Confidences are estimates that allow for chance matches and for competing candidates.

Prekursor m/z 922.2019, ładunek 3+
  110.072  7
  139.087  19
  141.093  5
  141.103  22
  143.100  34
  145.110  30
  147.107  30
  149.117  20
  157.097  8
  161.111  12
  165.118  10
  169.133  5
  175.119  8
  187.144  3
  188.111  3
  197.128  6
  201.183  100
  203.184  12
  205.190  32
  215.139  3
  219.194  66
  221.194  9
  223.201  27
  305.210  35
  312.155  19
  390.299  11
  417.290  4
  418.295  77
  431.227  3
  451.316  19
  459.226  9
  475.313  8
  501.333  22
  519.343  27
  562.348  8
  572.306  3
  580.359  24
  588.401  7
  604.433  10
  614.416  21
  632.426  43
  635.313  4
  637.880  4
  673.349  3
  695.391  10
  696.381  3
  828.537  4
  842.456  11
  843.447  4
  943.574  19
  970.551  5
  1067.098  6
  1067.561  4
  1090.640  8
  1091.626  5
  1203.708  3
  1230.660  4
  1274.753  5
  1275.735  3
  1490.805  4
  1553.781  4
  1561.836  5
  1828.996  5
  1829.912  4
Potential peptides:
- [iTRAQ8plex]-ITLPVDFITADK[iTRAQ8plex]FDEK[iTRAQ8plex], 99%
Formula: C107[13C]21H206N27[15N]3O36
Fragment annotation:
  110.072  7 unknown
  139.087  19 unknown
  141.093  5 unknown
  141.103  22 unknown
  143.100  34 unknown
  145.110  30 unknown
  147.107  30 unknown
  149.117  20 unknown
  157.097  8 unknown
  161.111  12 unknown
  165.118  10 unknown
  169.133  5 unknown
  175.119  8 unknown
  187.144  3 unknown
  188.111  3 unknown
  197.128  6 unknown
  201.183  100 unknown
  203.184  12 unknown
  205.190  32 unknown
  215.139  3 unknown
  219.194  66 unknown
  221.194  9 unknown
  223.201  27 unknown
  305.210  35 cleaved tag
  312.155  19 int PVD
  390.299  11 a1
  417.290  4 unknown
  418.295  77 b1
  431.227  3 unknown
  451.316  19 y1
  459.226  9 unknown
  475.313  8 unknown
  501.333  22 b2-H2O
  519.343  27 b2
  562.348  8 y2-H2O
  572.306  3 int PVDFI
  580.359  24 y2
  588.401  7 unknown
  604.433  10 a3
  614.416  21 b3-H2O
  632.426  43 b3
  635.313  4 unknown
  637.880  4 y5 2+
  673.349  3 int PVDFIT
  695.391  10 y3
  696.381  3 unknown
  828.537  4 unknown
  842.456  11 y4
  843.447  4 unknown
  943.574  19 b6
  970.551  5 unknown
  1067.098  6 unknown
  1067.561  4 unknown
  1090.640  8 b7
  1091.626  5 unknown
  1203.708  3 unknown
  1230.660  4 unknown
  1274.753  5 y5
  1275.735  3 unknown
  1490.805  4 unknown
  1553.781  4 unknown
  1561.836  5 unknown
  1828.996  5 unknown
  1829.912  4 unknown

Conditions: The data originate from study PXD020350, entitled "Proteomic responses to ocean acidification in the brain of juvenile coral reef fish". Taxon: Acanthochromis polyacanthus. Sample conditions: material: whole brain; time: juvenile, 5 weeks old; extract: protein, tryptic peptides, SCX fractionated; mixed channels: control and elevated CO2 (short-term, long-term, inter-generational) for sensitive and tolerant parental phenotypes. Proteins were cut into peptides with trypsin. Source instrument: Q Exactive HF.